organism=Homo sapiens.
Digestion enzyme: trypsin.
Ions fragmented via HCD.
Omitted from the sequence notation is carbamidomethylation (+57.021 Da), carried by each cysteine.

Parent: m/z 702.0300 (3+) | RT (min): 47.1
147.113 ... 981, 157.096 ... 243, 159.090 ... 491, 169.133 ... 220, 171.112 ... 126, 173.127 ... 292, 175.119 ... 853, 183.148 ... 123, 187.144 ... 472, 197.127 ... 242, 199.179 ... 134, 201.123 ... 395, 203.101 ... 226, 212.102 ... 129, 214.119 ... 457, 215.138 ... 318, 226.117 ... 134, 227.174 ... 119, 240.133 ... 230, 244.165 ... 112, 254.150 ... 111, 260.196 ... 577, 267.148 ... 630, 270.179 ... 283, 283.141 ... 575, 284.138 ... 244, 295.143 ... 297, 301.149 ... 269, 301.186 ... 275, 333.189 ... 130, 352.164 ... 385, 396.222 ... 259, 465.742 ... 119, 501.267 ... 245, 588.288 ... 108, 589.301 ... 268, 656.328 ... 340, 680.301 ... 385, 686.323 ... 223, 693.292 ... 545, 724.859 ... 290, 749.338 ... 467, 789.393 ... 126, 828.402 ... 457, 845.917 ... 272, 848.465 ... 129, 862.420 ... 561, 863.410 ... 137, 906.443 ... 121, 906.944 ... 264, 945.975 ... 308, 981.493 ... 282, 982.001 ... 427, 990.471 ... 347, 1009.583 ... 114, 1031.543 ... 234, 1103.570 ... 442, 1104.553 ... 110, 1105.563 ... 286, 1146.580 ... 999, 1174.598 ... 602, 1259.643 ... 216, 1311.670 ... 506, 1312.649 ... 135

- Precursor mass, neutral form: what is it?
  (m/z − 1.00728) × 3 = 2103.068 Da.

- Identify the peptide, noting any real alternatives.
  (+43.01)-VASLLEHHALQLCQQTGR, probability 0.99

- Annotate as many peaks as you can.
  y1 (175.12), b2 (214.12), b3-H2O (283.14), b3 (301.15), y3 (333.19), b4-H2O (396.22), b8++ (465.74), b9++ (501.27), y5 (589.30), y11++ (656.33), y12++ (724.86), y6 (749.34), y13++ (789.39), y14++ (845.92), y7 (862.42), y16++ (945.98), y17++ (981.49), y17++ 13C (982.00), y8 (990.47), y9 (1103.57), y10 (1174.60), y11 (1311.67)

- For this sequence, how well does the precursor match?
  Referenced to the computed m/z of 702.0287, the error is +1.8 ppm.

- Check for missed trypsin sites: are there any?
  No.

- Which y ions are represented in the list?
  y1, y3, y5, y6, y7, y8, y9, y10, y11, y12, y13, y14, y16 and y17.